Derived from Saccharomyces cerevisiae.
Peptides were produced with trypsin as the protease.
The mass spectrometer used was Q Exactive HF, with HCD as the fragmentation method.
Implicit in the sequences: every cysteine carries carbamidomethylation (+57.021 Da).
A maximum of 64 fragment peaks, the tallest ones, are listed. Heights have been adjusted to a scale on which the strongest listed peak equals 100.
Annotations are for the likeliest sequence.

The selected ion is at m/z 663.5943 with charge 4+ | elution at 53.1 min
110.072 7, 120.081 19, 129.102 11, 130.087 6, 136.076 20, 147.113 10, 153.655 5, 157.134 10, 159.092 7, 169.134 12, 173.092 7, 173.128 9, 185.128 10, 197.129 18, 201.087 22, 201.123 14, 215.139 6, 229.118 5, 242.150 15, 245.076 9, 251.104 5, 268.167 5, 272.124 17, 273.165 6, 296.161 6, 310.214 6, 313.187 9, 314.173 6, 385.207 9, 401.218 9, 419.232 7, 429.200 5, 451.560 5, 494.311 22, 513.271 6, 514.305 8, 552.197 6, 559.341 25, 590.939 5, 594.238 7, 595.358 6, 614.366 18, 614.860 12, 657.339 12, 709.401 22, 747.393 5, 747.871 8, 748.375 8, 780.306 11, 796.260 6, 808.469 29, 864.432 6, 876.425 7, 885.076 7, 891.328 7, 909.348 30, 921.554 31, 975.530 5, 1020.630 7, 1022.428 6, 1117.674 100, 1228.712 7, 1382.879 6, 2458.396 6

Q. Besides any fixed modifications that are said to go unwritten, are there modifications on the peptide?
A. No, nothing to report.

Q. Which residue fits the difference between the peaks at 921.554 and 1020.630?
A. The two peaks differ by 99.076; this matches valine (V), residue mass 99.068.

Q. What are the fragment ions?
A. 147.11 y1; 494.31 y4; 595.36 y5; 709.40 y6; 808.47 y7; 921.55 y8; 1020.63 y9; 1117.67 y10; 559.34 y10²⁺; 201.12 b2; 594.24 b5; 780.31 b7; 909.35 b8; 1022.43 b9; 129.10 y1-H2O; 130.09 y1-NH3; 1228.71 y11-NH3; 614.37 y11-H2O²⁺; 614.86 y11-NH3²⁺; 891.33 b8-H2O; 173.13 a2; 157.13 internal LA-CO; 169.13 internal PV-CO; 173.09 internal AE-CO; 185.13 internal LA; 197.13 internal PV; 201.09 internal AE; 242.15 internal LQ; 245.08 internal DE; 272.12 internal AEA; 296.16 internal ELA-H2O; 310.21 internal PVI; 313.19 internal ALQ; 314.17 internal ELA; 385.21 internal LAEA; 429.20 internal ADEL; 110.07 immonium H; 136.08 immonium Y

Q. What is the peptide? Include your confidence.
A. ISDYDADELAEALQPVIVNTPHLK (high, 99%)